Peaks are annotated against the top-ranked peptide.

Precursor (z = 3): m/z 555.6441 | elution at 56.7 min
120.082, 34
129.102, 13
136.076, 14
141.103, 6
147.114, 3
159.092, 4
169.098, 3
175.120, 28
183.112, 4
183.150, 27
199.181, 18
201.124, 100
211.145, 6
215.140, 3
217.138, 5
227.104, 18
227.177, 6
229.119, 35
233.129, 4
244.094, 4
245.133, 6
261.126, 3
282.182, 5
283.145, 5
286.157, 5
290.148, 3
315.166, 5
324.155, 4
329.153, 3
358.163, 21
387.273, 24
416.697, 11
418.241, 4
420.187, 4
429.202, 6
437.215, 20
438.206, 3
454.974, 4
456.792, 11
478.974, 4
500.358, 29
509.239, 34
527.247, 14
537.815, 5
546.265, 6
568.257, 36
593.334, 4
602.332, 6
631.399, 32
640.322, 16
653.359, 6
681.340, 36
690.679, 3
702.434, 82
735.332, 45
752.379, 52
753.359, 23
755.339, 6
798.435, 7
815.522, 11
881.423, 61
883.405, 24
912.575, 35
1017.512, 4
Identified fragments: 175.120 = y1 +R; 387.273 = y3 +VL; 500.358 = y4 +L; 631.399 = y5 +M; 702.434 = y6 +A; 815.522 = y7 +I; 912.575 = y8 +P; 456.792 = y8 2+; 169.098 = b2 +AP; 527.247 = b6; 509.239 = b6-H2O; 735.332 = b8-H2O; 141.103 = a2; 282.182 = PIA internal; 324.155 = PEP internal
Call: APAGTEPEPIAMLVLR 99%
Calculated mass: 1663.8967 Da
Error: +8.2 ppm
Intensity explained: 34%
From protein: Junctophilin-4 (JPH4, Q96JJ6)
Residues whose order the peaks leave open: A1-P2, A3-E6, P7-E8, V14-L15

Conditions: Sample organism: Homo sapiens. Digestion: trypsin. Precursors were fragmented using HCD.